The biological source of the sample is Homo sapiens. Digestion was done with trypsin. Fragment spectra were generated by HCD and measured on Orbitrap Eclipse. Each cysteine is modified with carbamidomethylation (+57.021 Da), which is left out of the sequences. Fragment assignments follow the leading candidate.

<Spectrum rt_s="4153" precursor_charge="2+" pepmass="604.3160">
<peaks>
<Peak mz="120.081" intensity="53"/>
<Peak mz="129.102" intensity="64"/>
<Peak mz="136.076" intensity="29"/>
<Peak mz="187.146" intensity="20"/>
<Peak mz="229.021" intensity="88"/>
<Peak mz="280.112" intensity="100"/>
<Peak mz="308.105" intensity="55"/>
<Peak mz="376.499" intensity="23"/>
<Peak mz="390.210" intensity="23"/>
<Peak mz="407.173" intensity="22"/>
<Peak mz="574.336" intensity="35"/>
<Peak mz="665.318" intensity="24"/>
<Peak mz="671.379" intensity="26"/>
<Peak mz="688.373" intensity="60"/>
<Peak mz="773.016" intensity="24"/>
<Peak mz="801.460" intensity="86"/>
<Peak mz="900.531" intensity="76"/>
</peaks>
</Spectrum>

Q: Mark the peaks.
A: {"390.21": "y3 +SQR", "574.34": "y5 +AL", "688.37": "y6 +N", "801.46": "y7 +I", "900.53": "y8 +V", "308.11": "b2 +CF", "407.17": "b3 +V", "280.11": "a2", "120.08": "imm(F)"}

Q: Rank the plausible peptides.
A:
1. CFVINALSQR, almost certain, 99%

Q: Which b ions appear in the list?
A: b2 and b3.

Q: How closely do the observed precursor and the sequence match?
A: We calculate m/z 604.3162, so the error is -0.4 ppm.

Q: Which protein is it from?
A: Pleckstrin homology domain-containing family A member 2 (PLEKHA2, Q9HB19), residues 81 to 90.

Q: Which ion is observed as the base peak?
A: That peak, m/z 280.112, is a2: the first 2 residues (CF), charge 1+, minus CO.